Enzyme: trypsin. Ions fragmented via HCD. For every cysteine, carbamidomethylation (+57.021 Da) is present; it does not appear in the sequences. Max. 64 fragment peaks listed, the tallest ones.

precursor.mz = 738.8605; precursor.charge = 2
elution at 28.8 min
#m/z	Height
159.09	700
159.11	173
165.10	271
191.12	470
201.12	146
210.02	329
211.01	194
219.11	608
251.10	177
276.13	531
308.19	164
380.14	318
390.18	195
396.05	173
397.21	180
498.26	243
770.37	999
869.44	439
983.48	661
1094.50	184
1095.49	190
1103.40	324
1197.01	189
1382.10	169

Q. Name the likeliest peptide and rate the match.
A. {"AFFQNVGNTTSYK": 0.99}

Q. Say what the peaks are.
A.
* 191.12 = a2
* 219.11 = b2
* 251.10 = internal SY
* 276.13 = internal FQ
* 390.18 = internal FQN
* 397.21 = y3
* 498.26 = y4
* 770.37 = y7
* 869.44 = y8
* 983.48 = y9
* 1094.50 = y10-NH3

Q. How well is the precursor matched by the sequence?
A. Theoretical m/z = 738.8595, thus error = +1.3 ppm.

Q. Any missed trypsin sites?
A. None present.

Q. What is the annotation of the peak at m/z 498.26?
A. m/z 498.26 represents y4, namely the last 4 residues (TSYK), charge 1+.